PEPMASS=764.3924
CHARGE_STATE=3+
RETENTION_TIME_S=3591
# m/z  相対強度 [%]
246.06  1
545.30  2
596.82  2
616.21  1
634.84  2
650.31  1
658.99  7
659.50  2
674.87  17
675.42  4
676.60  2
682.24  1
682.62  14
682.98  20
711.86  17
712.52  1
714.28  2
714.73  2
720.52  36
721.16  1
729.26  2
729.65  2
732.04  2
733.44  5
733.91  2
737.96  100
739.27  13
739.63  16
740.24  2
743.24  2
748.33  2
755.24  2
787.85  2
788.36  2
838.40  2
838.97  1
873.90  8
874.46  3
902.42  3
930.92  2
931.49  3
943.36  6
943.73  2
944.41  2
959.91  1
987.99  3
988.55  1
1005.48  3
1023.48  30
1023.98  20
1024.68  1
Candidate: [TMTpro]-LNTDPM[Oxidation]VTRPETAGGGGALGG [almost certain, 99%]
Molecular formula: C89[13C]7H160N26[15N]2O34S | Precursor error: +0.2 ppm | Intensity explained: 20% | Source protein: Ribosome hibernation promoting factor (hpf, A0A291Q904) | Order taken from the database: L1-D4, P5-R9, P10-T12, L19-G21
Peak annotations: 545.30 y8 | 943.36 y12 | 748.33 b4 | 674.87 b9²⁺ | 838.40 b12²⁺ | 873.90 b13²⁺ | 902.42 b14²⁺ | 987.99 b17²⁺ | 1023.48 b18²⁺ | 714.28 b10-H2O²⁺

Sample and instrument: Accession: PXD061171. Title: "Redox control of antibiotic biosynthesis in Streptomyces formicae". Source species: Streptomyces formicae. Sample details: material: whole-cell biomass; medium: SFM agar; time: 5 days growth. The proteins were cleaved with trypsin. Data were collected with CID fragmentation on Orbitrap Eclipse. Low-resolution MS/MS; allow 0.5 m/z on fragment masses.